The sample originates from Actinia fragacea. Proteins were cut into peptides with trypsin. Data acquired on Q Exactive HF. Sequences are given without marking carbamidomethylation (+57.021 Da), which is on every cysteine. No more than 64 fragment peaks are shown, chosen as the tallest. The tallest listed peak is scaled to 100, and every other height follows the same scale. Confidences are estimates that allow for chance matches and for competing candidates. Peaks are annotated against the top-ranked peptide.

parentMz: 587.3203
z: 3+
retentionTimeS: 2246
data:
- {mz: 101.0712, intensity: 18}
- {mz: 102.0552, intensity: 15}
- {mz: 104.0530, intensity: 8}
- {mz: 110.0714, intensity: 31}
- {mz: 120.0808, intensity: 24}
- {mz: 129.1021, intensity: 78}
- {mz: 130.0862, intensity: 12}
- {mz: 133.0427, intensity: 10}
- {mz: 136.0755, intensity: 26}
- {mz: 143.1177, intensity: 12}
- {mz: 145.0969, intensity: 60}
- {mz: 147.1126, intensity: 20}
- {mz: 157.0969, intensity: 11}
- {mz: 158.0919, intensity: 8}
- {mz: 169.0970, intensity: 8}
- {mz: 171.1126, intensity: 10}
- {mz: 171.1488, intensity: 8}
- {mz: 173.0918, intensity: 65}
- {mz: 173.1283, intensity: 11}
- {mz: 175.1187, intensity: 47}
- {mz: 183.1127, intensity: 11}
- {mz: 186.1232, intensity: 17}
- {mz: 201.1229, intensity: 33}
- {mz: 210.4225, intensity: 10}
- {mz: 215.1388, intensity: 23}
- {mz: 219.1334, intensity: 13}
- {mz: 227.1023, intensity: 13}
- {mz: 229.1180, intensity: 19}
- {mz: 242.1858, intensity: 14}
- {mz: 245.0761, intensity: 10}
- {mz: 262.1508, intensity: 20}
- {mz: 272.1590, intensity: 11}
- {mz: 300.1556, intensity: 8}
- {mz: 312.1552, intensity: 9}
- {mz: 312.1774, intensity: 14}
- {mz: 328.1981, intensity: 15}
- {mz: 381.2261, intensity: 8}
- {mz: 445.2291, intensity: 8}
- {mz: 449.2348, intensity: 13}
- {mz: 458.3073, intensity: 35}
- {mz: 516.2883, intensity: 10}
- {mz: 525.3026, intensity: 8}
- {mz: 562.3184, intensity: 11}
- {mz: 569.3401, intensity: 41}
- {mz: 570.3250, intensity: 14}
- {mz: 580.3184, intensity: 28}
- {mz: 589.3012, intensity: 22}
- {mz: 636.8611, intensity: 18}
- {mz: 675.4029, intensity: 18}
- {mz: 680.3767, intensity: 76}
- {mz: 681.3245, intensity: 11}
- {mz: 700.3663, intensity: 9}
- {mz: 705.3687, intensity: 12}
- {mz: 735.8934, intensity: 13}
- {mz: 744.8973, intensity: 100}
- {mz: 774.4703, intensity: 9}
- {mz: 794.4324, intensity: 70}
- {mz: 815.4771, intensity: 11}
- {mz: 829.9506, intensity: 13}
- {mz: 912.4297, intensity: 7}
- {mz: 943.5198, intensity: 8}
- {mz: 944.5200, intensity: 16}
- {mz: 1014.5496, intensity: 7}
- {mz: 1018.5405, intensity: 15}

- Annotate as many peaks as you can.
  175.1187 is y1 +R; 705.3687 is y6; 516.2883 is y9²⁺ +AVR; 580.3184 is y10²⁺ +Q; 636.8611 is y11²⁺ +I; 680.3767 is y12²⁺ +S; 744.8973 is y13²⁺ +E; 794.4324 is y14²⁺ +V; 829.9506 is y15²⁺ +A; 173.0918 is b2 +TA; 272.1590 is b3 +V; 158.0919 is y1-NH3; 1014.5496 is y9-NH3; 735.8934 is y13-H2O²⁺; 145.0969 is a2; 143.1177 is internal AV-CO; 171.1126 is internal AV; 173.1283 is internal SI-CO; 183.1127 is internal SI-H2O; 201.1229 is internal SI; 229.1180 is internal VE; 300.1556 is internal AVE; 101.0712 is immonium Q; 102.0552 is immonium E; 120.0808 is immonium F

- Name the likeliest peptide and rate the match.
  TAVESIQAVRPQASFR
Reliability: very high
Apparently also in the isolation window: GVDEVLLSSQK, charge 2, m/z 587.82; its peaks: 147.1126 is y1; 157.0969 is b2; 449.2348 is y4; 562.3184 is y5; 675.4029 is y6; 774.4703 is y7; 1018.5405 is y9